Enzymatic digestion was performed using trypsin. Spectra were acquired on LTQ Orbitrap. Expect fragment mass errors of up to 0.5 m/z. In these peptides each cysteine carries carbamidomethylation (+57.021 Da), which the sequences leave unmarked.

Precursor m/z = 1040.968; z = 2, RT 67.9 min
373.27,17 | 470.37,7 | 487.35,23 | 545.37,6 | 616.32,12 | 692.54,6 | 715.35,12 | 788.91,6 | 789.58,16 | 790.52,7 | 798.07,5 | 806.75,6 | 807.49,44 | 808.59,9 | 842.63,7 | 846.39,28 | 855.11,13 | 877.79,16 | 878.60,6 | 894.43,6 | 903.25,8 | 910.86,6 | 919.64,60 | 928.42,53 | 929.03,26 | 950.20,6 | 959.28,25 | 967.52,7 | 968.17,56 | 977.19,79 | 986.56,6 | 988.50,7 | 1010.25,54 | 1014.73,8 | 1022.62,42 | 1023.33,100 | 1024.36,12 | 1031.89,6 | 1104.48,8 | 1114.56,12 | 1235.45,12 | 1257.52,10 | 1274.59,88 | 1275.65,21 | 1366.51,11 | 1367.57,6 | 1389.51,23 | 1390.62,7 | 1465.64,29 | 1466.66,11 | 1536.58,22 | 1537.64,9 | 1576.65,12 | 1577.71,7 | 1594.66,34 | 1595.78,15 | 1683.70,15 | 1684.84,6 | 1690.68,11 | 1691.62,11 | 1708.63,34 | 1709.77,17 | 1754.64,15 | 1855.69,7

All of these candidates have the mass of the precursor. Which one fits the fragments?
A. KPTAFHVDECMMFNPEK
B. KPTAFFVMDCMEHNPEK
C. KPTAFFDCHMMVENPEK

C, namely KPTAFFDCHMMVENPEK. For the b and y ions, the match counts are 17 for A, 19 for B and 30 for C.

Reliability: very high
Interpreted peaks: 1274.59 [y10]; 977.19 [y16^2 or y8]; 919.64 [y15-H2O^2]; 968.17 [b16^2 or y16-H2O^2]; 928.42 [y15^2]; 807.49 [b7]; 1708.63 [b14]; 1594.66 [b13]; 1465.64 [b12]; 846.39 [y7]; 1389.51 [y11]; 487.35 [y4]; 1536.58 [y12]; 1275.65 [y10+i]; 1709.77 [b14+i]; 373.27 [y3]; 877.79 [y14^2]; 1683.70 [y13]; 1595.78 [b13+i]; 1754.64 [y14]; 855.11 [b14^2]; 1114.56 [y9]; 616.32 [y5]; 1235.45 [b10]; 715.35 [y6]; 1576.65 [b13-H2O]; 1691.62 [b14-H2O+i]; 1690.68 [b14-H2O]; 1366.51 [b11]; 1466.66 [b12+i]; 1257.52 [y10-NH3]; 808.59 [b7+i]; 1537.64 [y12+i]; 1104.48 [b9]; 842.63 [y13^2]; 1855.69 [y15]; 967.52 [b8]; 1390.62 [y11+i]; 470.37 [y4-NH3]; 692.54 [b6]; 1367.57 [b11+i]; 1684.84 [y13+i]; 1031.89 [precursor-H2O^2]; 545.37 [b5]; 798.07 [b13^2]